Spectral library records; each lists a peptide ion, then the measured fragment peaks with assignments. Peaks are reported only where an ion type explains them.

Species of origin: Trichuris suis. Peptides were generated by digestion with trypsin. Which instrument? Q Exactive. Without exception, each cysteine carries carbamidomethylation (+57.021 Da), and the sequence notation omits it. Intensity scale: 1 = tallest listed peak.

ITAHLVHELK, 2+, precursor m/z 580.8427
110.072 1.00 Imm-H / 86.097 0.83 Imm-L/I / 129.102 0.77 y1-H2O
84.081 0.72 Imm-K-NH3 / 147.113 0.52 y1 / 438.259 0.33 y7++
130.086 0.32 y1-NH3 / 260.197 0.28 y2 / 738.452 0.26 y6
451.250 0.24 b8++ / 526.298 0.21 y4 / 524.302 0.21 y9++
197.129 0.20 b2-H2O / 625.368 0.20 y5 / 187.144 0.18 a2
423.235 0.17 b4 / 473.777 0.14 y8++ / 386.727 0.14 b7++
946.553 0.14 y8 / 901.493 0.13 b8 / 875.510 0.12 y7
215.139 0.12 b2 / 536.320 0.12 b5 / 209.104 0.11 internal AH
635.389 0.11 b6 / 84.045 0.11 Imm-E-H2O / 395.243 0.10 a4
102.055 0.10 Imm-E / 479.262 0.10 internal LVHE / 772.445 0.09 b7
371.229 0.08 y3-H2O / 310.150 0.08 internal TAH / 366.177 0.07 internal VHE
322.188 0.07 internal AHL / 389.241 0.07 y3 / 268.165 0.06 b3-H2O
350.217 0.06 internal HLV / 237.136 0.06 internal VH / 181.110 0.06 internal AH-CO
1047.598 0.05 y9
Assignment confidence: 99%

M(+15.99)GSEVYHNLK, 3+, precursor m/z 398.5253
110.072 1.00 Imm-H / 84.081 0.58 Imm-K-NH3 / 136.076 0.38 Imm-Y
129.102 0.36 y1-H2O / 130.087 0.20 y1-NH3 / 86.097 0.20 Imm-L/I
674.359 0.19 y5 / 511.298 0.18 y4 / 147.113 0.17 y1
377.193 0.16 precursor-CH4SO+++ / 374.239 0.14 y3 / 456.210 0.11 b5-CH4SO
102.055 0.11 Imm-E / 337.685 0.11 y5++ / 357.140 0.10 b4-CH4SO
486.250 0.09 y8-H2O++ / 619.270 0.09 b6-CH4SO / 84.045 0.08 Imm-E-H2O
256.153 0.08 y4++ / 442.733 0.06 y7-H2O++ / 415.171 0.06 internal YHN
387.219 0.06 y6++ / 773.435 0.05 y6 / 357.213 0.04 y3-NH3
104.053 0.04 Imm-M / 177.070 0.04 a2
Assignment confidence: 99%